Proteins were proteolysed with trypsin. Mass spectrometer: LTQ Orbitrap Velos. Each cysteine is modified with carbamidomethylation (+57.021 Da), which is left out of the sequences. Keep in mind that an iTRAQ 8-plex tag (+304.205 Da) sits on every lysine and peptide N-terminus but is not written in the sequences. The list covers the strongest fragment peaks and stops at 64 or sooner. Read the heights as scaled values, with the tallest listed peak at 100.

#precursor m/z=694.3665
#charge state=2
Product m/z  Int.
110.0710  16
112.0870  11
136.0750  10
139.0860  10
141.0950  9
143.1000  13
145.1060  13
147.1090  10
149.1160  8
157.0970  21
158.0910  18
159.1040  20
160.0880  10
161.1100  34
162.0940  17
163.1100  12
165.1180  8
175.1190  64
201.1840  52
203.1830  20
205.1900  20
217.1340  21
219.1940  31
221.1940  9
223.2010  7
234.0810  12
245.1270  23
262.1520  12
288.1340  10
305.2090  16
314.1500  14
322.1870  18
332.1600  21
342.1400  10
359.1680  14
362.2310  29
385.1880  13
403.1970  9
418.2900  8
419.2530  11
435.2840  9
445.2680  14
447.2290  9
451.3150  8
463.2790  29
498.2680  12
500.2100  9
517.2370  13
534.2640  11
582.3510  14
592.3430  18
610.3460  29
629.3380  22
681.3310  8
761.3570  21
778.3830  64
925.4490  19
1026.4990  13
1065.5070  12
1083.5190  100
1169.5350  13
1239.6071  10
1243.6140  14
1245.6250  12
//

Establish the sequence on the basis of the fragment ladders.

Neutral precursor mass: 1386.718 Da, from m/z 694.3665 at charge 2+.

y ladder from the C-terminus, baseline water + proton = 19.018:
y1 175.1190: +156.1012 = R
y2 262.1520: +87.0330 = S
y4 447.2290: +185.0770 = tentatively A + N, or G + Q, order unknown
y5 534.2640: +87.0350 = S
y6 681.3310: +147.0670 = F
y7 778.3830: +97.0520 = P
y8 925.4490: +147.0660 = F
y9 1026.4990: +101.0500 = T
Gap from the last y ion to MH+: 361.23 = G with the terminal +304.21

The b-ion series, read from the N-terminus, with a start of 1.007 (one proton):
b1 362.2310: +361.2237 = G with the terminal +304.21
b2 463.2790: +101.0480 = T
b3 610.3460: +147.0670 = F

From these steps alone: GTFPFS<185.0770>SR.

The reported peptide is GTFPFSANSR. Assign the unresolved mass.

185.0770: AN, 185.080 by calculation
Whole peptide: calculated 1386.720 Da, measured 1386.718.

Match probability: 99%
Fragment annotation: 112.0870 = R-NH3 immonium, 158.0910 = y1-NH3, 175.1190 = y1, 245.1270 = y2-NH3, 262.1520 = y2, 332.1600 = y6-H2O++, 359.1680 = y3-NH3, 362.2310 = b1, 403.1970 = int PFSA, 435.2840 = a2, 445.2680 = b2-H2O, 447.2290 = y4, 463.2790 = b2, 517.2370 = y5-NH3, 534.2640 = y5, 582.3510 = a3, 592.3430 = b3-H2O, 610.3460 = b3, 681.3310 = y6, 761.3570 = y7-NH3, 778.3830 = y7, 925.4490 = y8, 1026.4990 = y9